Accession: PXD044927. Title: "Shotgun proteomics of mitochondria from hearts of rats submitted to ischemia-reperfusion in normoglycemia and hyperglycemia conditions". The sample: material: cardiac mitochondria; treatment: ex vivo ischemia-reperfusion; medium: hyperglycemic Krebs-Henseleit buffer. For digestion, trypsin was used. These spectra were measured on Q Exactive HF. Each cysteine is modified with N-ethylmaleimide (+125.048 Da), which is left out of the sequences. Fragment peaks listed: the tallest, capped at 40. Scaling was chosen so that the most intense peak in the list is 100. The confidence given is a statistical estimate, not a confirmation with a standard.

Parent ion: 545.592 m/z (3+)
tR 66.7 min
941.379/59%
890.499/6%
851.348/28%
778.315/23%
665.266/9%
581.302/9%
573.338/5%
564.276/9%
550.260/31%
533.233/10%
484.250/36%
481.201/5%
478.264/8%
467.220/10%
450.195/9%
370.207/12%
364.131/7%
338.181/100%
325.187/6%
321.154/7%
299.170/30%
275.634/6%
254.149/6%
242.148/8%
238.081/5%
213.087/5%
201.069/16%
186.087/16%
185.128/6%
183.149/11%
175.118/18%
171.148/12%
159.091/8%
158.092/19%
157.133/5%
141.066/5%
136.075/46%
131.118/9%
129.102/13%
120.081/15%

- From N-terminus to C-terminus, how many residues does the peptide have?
  Number of residues: 13.

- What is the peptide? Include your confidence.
  NALANPLYCPDYR
Estimated confidence: 0.99

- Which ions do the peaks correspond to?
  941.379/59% y6
890.499/6% ?
851.348/28% ?
778.315/23% y5
665.266/9% ?
581.302/9% b6
573.338/5% ?
564.276/9% b6-NH3
550.260/31% y4
533.233/10% y4-NH3
484.250/36% b5
481.201/5% ?
478.264/8% ?
467.220/10% b5-NH3
450.195/9% ?
370.207/12% b4
364.131/7% ?
338.181/100% y2
325.187/6% NPL internal
321.154/7% y2-NH3
299.170/30% b3
275.634/6% y4 2+
254.149/6% ?
242.148/8% ?
238.081/5% ?
213.087/5% PD internal
201.069/16% ?
186.087/16% b2
185.128/6% AL internal
183.149/11% ?
175.118/18% y1
171.148/12% ?
159.091/8% ?
158.092/19% a2
157.133/5% AL-CO internal
141.066/5% ?
136.075/46% immonium Y
131.118/9% ?
129.102/13% ?
120.081/15% ?